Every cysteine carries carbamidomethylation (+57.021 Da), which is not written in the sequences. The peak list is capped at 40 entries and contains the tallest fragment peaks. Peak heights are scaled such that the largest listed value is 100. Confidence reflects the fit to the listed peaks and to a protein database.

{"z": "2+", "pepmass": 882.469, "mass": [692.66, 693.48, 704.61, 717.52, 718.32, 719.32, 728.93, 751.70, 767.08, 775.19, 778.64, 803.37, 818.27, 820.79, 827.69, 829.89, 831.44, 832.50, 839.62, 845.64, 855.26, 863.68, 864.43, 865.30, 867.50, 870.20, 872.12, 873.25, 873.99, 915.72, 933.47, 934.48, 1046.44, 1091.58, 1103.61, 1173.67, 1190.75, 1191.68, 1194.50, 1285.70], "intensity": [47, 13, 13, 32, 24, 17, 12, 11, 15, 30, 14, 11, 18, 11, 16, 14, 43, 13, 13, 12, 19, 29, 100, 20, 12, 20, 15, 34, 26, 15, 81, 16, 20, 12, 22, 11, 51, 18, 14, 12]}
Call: VDFLVSGIGTGGTVTGAGR (0.90)
Formula: C76H126N22O26 | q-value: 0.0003 | Residues the ladder does not order: V1-V5, S6-I8, G9-T10, G11-R19
Marked peaks: 775.19: y9, 933.47: y11 +GT, 1190.75: y14 +SGI, 831.44: b8, 1285.70: b14-H2O, 803.37: a8, 718.32: y8 or b7, 1046.44: y12 or b11, 1103.61: y13 or b12, 873.25: prec-H2O^2, 832.50: b8 isotope, 934.48: y11 isotope, 1191.68: y14 isotope

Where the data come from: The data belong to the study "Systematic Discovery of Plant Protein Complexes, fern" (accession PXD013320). The specimen is from Ceratopteris richardii. The digestion used trypsin. Measurements were performed with Orbitrap Fusion as the instrument. Low-resolution MS/MS; allow 0.5 m/z on fragment masses.